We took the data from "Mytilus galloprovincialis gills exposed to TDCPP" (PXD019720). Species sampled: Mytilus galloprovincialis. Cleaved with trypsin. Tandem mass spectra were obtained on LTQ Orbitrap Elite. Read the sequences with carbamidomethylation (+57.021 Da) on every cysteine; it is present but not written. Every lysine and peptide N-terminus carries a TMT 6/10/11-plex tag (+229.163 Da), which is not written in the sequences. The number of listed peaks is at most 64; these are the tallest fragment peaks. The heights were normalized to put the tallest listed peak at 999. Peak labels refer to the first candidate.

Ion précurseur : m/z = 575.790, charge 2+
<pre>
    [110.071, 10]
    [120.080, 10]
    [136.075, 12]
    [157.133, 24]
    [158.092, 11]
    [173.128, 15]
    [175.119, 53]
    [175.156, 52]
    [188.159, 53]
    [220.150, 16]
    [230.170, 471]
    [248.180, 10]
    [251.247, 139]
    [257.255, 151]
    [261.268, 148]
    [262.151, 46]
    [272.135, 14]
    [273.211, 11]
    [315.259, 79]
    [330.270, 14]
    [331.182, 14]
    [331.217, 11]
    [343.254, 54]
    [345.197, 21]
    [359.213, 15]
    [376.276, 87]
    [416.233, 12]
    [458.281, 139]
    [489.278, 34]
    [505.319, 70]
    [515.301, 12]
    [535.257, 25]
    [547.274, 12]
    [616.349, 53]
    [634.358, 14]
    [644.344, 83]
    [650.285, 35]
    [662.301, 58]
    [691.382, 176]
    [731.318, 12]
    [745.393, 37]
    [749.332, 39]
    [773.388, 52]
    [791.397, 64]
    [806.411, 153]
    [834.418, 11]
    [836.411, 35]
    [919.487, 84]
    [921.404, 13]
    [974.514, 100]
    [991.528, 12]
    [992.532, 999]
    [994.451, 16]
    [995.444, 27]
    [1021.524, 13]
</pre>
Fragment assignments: 175.119: y1, 489.278: y4, 345.197: b1, 416.233: b2, 547.274: b3, 662.301: b4, 749.332: b5, 158.092: y1-NH3, 272.135: y2-NH3, 731.318: b5-H2O, 230.170: cleaved tag
First choice: DAMDSINR
Confidence: probable, 90%
Modified residues: only the fixed ones
Theoretical neutral mass: 1149.5651 Da
Explained intensity: 19%
Bonds covered: 6 of 7
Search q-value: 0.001
Protein: Poly [ADP-ribose] polymerase (MGAL_10B039851, A0A8B6DPF3)
Protein's organism: Mytilus galloprovincialis